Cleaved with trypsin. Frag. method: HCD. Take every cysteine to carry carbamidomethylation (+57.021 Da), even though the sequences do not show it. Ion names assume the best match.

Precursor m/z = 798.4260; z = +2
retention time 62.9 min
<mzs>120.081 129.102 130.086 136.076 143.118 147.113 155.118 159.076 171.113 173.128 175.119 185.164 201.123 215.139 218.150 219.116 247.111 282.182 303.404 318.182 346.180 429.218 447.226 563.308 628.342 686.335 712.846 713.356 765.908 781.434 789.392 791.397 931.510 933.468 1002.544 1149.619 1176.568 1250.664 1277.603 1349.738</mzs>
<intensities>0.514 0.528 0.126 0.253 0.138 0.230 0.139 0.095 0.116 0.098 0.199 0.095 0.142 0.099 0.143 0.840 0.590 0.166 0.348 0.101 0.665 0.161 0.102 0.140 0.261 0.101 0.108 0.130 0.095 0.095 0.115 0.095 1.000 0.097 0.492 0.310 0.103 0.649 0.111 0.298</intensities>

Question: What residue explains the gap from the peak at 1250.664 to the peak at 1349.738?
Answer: A difference of 99.074 is observed; it matches valine (V), residue mass 99.068.

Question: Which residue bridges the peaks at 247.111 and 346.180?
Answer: The gap is 99.069, which matches valine (V), residue mass 99.068.

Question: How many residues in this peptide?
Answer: It contains 15 residues.

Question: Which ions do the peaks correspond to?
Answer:
y(1)	147.113
y(5)	563.308
y(9)	931.510
y(10)	1002.544
y(11)	1149.619
y(12)	1250.664
y(13)	1349.738
b(2)	247.111
b(3)	346.180
b(4)	447.226
y(1)-H2O	129.102
y(1)-NH3	130.086
b(3)-CH4SO	282.182
b(4)-H2O	429.218
a(2)	219.116
a(3)	318.182
int. GL-CO	143.118
int. TG	159.076
int. GL	171.113
int. VT-CO	173.128
int. VT	201.123
F immonium	120.081

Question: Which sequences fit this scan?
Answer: M(+15.99)VVTFAPTGLSTEVK
Conf.: almost certain, 99%

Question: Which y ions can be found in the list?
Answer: y1, y5, y9, y10, y11, y12 and y13.

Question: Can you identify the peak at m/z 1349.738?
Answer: Ion y(13) is the peak at m/z 1349.738: the last 13 residues (VTFAPTGLSTEVK), charge 1+.

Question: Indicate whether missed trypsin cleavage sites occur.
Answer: None present.

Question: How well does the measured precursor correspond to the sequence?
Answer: theoretical_mz=798.4211; error=+6.1 ppm.